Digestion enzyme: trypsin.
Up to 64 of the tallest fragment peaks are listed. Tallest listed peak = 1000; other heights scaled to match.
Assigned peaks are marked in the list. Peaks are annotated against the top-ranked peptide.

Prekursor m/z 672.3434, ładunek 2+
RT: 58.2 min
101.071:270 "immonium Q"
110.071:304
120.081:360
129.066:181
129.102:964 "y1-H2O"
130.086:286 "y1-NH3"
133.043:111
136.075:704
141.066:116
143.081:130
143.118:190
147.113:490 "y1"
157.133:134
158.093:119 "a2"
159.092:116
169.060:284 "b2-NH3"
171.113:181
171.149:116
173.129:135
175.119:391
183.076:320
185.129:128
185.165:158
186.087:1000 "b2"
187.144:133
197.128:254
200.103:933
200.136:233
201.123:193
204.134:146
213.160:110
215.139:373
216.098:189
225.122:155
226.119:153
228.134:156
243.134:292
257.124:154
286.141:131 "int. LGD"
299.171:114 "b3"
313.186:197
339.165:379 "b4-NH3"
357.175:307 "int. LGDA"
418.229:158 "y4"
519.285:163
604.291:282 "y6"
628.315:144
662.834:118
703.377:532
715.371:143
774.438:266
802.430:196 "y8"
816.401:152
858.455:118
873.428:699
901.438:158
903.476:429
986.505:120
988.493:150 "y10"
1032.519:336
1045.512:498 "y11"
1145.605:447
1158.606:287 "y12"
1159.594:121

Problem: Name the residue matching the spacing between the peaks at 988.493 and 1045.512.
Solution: Measured gap 57.019 versus residue mass 57.021: a match to glycine (G).

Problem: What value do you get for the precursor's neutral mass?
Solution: The value is 1342.672 Da, the product of (m/z − 1.00728) and 2.

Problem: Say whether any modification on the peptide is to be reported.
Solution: Negative.

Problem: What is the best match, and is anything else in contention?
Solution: GQLGDAVVADGVDK
Probability: 99%
Probable co-eluting peptide: AQLEEAGASVELK, 2+, precursor 672.85. Ions: b2 200.103, b3 313.186, y8 774.438, y9 903.476, y10 1032.519, y11 1145.605